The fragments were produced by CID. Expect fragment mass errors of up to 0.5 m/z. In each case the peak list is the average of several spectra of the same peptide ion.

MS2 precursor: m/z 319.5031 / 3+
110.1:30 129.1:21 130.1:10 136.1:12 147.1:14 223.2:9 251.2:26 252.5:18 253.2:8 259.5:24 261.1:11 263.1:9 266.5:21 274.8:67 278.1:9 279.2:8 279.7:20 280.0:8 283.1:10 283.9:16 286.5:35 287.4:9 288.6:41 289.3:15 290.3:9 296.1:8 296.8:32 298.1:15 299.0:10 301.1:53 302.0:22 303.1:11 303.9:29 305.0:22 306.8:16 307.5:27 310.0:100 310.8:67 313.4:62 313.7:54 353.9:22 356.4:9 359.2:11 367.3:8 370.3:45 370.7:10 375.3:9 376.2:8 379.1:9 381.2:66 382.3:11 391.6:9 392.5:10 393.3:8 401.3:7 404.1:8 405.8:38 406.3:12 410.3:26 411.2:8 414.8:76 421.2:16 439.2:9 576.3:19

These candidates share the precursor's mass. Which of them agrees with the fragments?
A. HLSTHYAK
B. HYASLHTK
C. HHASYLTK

Best fit: A
Matched fragment ions of the b and y series: 12 for A, 5 for B and 6 for C.

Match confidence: secure, 99%
Fragment matches: y5^2+ or a3 at 310.0 | y3 at 381.2 | parent-18^3+ at 313.7 | b6^2+ at 370.3 | b5^2+ at 288.6 | b7^2+ at 405.8 | b2 at 251.2 | y7^2+ at 410.3 | y6^2+ at 353.9 | b5 at 576.3 | y1 at 147.1 | Imm-Y at 136.1 | y3 M+1 at 382.3 | b4 at 439.2 | a2 at 223.2 | y7-18^2+ at 401.3